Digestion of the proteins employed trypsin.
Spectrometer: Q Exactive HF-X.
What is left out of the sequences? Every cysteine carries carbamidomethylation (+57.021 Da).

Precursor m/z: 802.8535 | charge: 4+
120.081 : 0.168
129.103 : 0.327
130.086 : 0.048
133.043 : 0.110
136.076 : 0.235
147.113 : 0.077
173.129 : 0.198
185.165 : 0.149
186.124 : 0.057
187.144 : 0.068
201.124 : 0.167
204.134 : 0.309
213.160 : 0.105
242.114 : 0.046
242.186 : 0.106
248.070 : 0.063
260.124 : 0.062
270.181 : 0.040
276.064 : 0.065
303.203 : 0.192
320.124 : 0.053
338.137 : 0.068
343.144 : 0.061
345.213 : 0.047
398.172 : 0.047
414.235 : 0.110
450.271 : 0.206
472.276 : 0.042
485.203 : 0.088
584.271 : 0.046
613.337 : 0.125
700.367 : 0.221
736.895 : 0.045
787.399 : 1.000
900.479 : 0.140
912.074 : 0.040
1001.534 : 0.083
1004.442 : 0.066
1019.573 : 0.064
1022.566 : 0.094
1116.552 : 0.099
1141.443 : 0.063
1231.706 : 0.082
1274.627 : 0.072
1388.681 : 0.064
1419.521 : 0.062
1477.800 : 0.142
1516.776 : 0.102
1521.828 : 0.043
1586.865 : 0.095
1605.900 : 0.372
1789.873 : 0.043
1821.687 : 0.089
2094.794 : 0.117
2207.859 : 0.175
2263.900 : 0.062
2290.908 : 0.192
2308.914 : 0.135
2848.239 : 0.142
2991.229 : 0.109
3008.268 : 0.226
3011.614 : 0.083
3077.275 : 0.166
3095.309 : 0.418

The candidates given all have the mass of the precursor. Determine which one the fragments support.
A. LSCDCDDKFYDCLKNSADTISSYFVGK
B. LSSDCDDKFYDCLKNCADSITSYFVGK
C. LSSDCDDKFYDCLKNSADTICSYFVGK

A

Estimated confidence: 0.99
Annotation: 120.081 imm(F); 129.103 y1-H2O; 130.086 y1-NH3; 133.043 imm(C(cam)); 136.076 imm(Y); 147.113 y1; 173.129 a2; 186.124 y2-H2O; 201.124 b2; 204.134 y2; 242.186 int LK; 248.070 int SC; 276.064 int CD; 303.203 y3; 320.124 int SSY-H2O; 338.137 int SSY; 343.144 b3-H2O; 398.172 int SYF; 450.271 y4; 485.203 int SSYF; 613.337 y5; 700.367 y6; 787.399 y7; 900.479 y8; 1001.534 y9; 1116.552 y10; 1274.627 y12; 1388.681 y13; 1419.521 b11; 1516.776 y14; 1789.873 y16; 2207.859 b18; 2290.908 b19-H2O; 2308.914 b19; 2848.239 y24; 2991.229 y25-NH3; 3008.268 y25; 3077.275 y26-H2O; 3095.309 y26